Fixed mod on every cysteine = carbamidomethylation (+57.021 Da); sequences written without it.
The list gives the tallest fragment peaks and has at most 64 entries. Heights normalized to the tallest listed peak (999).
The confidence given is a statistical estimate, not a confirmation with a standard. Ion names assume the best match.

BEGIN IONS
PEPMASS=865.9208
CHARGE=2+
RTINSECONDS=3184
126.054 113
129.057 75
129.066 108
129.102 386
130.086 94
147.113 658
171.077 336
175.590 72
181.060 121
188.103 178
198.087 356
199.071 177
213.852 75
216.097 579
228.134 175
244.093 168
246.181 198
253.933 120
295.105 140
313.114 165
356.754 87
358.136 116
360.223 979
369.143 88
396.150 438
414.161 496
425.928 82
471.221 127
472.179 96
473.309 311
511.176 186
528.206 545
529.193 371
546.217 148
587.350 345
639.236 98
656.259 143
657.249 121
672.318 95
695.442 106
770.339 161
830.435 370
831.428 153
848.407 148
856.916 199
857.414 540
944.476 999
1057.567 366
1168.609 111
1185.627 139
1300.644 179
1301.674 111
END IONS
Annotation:
- y1-H2O, 129.10
- y1-NH3, 130.09
- y1, 147.11
- a2, 188.10
- b2-H2O, 198.09
- b2-NH3, 199.07
- b2, 216.10
- internal IN, 228.13
- internal DQ, 244.09
- y2, 246.18
- b3-NH3, 313.11
- internal NNE, 358.14
- y3, 360.22
- b4-NH3, 414.16
- internal DQIN, 471.22
- internal NNEN, 472.18
- y4, 473.31
- b5-H2O, 528.21
- b5-NH3, 529.19
- b5, 546.22
- y5, 587.35
- b6-H2O, 656.26
- b6-NH3, 657.25
- y7, 830.44
- precursor-H2O^2, 856.92
- y8, 944.48
- y9, 1057.57
- y10, 1185.63
- y11, 1300.64
Hits:
* QSNTDQINNENINVK	99%
PTMs: none; Calculated mass: 1729.8231 Da; Bonds covered: 11 of 14; Protein's organism: Nematostella vectensis; Observed mass: 1729.827 Da; Order not fixed by the main ion series: Q1-S2, N3-T4, N9-E10

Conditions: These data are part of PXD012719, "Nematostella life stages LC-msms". The sample analysed here came from Nematostella vectensis. Proteolytic enzyme: trypsin. Instrument: Q Exactive; fragmentation: HCD.